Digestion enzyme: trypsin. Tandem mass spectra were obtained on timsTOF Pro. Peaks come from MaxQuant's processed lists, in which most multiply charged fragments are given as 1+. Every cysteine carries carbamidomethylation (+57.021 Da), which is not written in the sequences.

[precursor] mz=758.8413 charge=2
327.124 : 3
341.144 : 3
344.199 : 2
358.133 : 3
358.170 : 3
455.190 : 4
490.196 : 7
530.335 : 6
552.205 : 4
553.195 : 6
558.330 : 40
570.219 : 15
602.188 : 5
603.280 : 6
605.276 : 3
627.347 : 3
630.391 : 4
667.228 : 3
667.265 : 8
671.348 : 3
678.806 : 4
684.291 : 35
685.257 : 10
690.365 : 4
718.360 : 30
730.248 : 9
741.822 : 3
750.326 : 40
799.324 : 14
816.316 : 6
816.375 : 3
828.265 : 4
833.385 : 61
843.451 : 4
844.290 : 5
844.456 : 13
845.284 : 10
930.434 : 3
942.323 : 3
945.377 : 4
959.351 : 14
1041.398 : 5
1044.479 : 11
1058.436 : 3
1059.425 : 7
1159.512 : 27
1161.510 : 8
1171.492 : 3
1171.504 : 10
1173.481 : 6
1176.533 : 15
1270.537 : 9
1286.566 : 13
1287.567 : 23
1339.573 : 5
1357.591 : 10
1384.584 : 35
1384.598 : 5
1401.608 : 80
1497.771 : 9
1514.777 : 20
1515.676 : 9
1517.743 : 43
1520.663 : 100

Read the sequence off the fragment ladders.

The neutral mass of the precursor (m/z 758.8413, 2+) is 1515.668 Da.

Starting from water plus a proton (19.018), the y series reads from the C-terminus:
y(n) 358.170: +339.152 = residues left unassigned
y(n) 684.291: +326.121 = maybe Y + Y
y(n) 799.324: +115.033 = D
y(n) 959.351: +160.027 = C(+57.02)
y(n) 1173.481: +214.130 = a mass that would fit L/I + T
y(n) 1286.566: +113.085 = L/I
Whole peptide (MH+) minus the last y ion: 230.11 = a mass that would fit E + T, or M + V

b fragments, read from the N-terminus, starting with one proton (1.007):
b(n) 344.199: +343.192 = residues left unassigned
b(n) 558.330: +214.131 = a mass that would fit L/I + T
b(n) 718.360: +160.030 = C(+57.02)
b(n) 833.385: +115.025 = D
b(n) 930.434: +97.049 = P
b(n) 1044.479: +114.045 = N
b(n) 1159.512: +115.033 = D
b(n) 1287.567: +128.055 = Q
b(n) 1401.608: +114.041 = N
Remaining mass between the last b ion and MH+ - H2O: 97.06 = P

Together the steps give <230.11>L<214.131>CDPNDQNP, with each open stretch written as its mass. I and L are not distinguished.

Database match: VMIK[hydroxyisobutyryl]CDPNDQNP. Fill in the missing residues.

230.11: VM, 230.109 by calculation
214.131: K[hydroxyisobutyryl], 214.132 by calculation
Whole peptide: calculated 1515.670 Da, measured 1515.668.

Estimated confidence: 0.90
What each peak is: 358.170: y(3), 684.291: y(6), 799.324: y(7), 959.351: y(8), 1173.481: y(9), 1286.566: y(10), 344.199: b(3), 558.330: b(4), 718.360: b(5), 833.385: b(6), 930.434: b(7), 1044.479: b(8), 1159.512: b(9), 1287.567: b(10), 1401.608: b(11), 341.144: y(3)-NH3, 455.190: y(4)-H2O, 570.219: y(5)-NH3, 667.265: y(6)-NH3, 942.323: y(8)-NH3, 1270.537: b(10)-NH3, 1384.584: b(11)-NH3, 530.335: a(4), 690.365: a(5), 750.326: parent-NH3^2+, 358.133: int. NDQ, 490.196: int. K[hydroxyisobutyryl]CD, 603.280: int. IK[hydroxyisobutyryl]CD